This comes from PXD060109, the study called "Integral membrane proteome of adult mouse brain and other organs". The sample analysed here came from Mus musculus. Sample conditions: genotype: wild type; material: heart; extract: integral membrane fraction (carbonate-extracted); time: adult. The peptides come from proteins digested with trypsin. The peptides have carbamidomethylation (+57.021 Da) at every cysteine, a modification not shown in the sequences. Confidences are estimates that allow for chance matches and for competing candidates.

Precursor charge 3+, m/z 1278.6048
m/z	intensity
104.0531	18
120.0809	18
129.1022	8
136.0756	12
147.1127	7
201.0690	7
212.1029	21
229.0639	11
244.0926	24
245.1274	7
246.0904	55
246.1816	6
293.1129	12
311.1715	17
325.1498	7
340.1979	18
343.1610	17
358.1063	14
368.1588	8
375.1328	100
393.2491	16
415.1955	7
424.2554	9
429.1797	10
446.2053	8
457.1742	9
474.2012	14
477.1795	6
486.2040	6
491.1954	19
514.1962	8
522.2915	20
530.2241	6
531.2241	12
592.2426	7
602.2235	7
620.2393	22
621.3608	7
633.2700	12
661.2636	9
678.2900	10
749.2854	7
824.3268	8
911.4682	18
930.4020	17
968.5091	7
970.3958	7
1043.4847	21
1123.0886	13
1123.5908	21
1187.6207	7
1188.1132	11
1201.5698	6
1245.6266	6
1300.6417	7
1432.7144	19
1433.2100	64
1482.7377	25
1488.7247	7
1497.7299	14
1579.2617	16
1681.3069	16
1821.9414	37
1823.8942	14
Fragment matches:
147.11 → y1
246.18 → y2
393.25 → y3
522.29 → y4
621.36 → y5
1482.74 → y12
1821.94 → y15
911.47 → y15^2
1123.09 → y19^2
1187.62 → y20^2
1432.71 → y24^2
246.09 → b2
375.13 → b3
474.20 → b4
531.22 → b5
678.29 → b6
970.40 → b8
129.10 → y1-H2O
1488.72 → y25-NH3^2
229.06 → b2-NH3
358.11 → b3-NH3
457.17 → b4-NH3
514.20 → b5-NH3
661.26 → b6-NH3
824.33 → b7-NH3
446.21 → a4
212.10 → internal PN
244.09 → internal NE
245.13 → internal PF
293.11 → internal YE
311.17 → internal PNV
325.15 → internal NEV-H2O
340.20 → internal PNK
343.16 → internal NEV
368.16 → internal GFY
424.26 → internal PNVI
491.20 → internal PFMD
620.24 → internal PFMDE
104.05 → M immonium
120.08 → F immonium
136.08 → Y immonium
1123.59 → y19^2+i
1188.11 → y20^2+i
Sequences that fit:
1. MNEVGFYEPFMDEPNVIPNKPYTEEELVEFVK | 0.90
Calculated mass: 3832.7892 Da
Error: +0.9 ppm
Matched intensity: 73%
Backbone bonds with an ion: 15 of 31
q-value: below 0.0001
Protein: Calsequestrin-2 (Casq2, O09161)
Position in protein: 211-242
Protein's organism: Mus musculus